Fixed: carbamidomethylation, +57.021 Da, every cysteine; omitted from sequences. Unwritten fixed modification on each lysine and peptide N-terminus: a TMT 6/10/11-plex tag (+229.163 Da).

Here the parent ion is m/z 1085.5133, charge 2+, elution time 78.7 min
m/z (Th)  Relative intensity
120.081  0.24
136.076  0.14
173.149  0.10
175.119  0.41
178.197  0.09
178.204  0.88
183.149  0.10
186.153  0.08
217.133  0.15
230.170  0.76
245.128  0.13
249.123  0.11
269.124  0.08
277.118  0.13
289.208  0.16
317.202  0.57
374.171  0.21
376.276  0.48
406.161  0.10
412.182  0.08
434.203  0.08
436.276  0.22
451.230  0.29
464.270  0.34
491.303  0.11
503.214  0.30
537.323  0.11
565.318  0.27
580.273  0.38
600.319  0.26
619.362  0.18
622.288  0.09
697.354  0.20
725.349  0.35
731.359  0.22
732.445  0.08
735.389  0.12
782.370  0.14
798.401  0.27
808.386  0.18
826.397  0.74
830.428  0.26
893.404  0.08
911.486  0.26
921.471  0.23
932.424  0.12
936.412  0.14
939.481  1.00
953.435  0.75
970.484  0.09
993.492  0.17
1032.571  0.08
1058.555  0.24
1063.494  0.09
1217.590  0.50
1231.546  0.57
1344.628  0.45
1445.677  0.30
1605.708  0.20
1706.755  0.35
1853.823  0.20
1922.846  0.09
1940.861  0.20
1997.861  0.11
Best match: SFTCTLFMPFEEFER (prob. 99%)
Modified residues: only the fixed ones
Elemental formula: C97[13C]4H145N20[15N]O28S2
Calculated mass: 2169.0114 Da
Precursor error: +0.3 ppm
Explained intensity: 71%
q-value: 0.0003
Protein match: Kynurenine 3-monooxygenase (Kmo, Q91WN4)
Location: 232-246
Protein's organism: Mus musculus
Measured neutral mass: 2169.012 Da
Order not shown by the fragments: F7-M8, P9-E11, F13-E14
Peak annotations:
mz,ion
120.081,Imm-F
175.119,y1
217.133,int. PF-CO
230.170,tag ion
245.128,int. PF
249.123,int. FT
277.118,int. FE
289.208,a1
317.202,b1
374.171,int. PFE
406.161,int. FEE
434.203,y3-NH3
436.276,a2
451.230,y3
464.270,b2
503.214,int. PFEE
537.323,a3
565.318,b3
580.273,y4
697.354,a4
725.349,b4
798.401,a5
808.386,b5-H2O
826.397,b5
911.486,a6
921.471,b6-H2O
936.412,y7-NH3
939.481,b6
953.435,y7
1217.590,b8
1231.546,y9
1344.628,y10
1445.677,y11
1605.708,y12
1706.755,y13
1853.823,y14

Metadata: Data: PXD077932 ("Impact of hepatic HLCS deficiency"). The material is from Mus musculus. Sample conditions: run type: fraction series; material: liver; genotype: Hlcs floxed; time: 24 h fasted; tmt mix: eGFP-injected control and iCre-injected Hlcs liver knockout; fraction: 9. The proteins underwent trypsin digestion. Acquired on Orbitrap Fusion Lumos with HCD.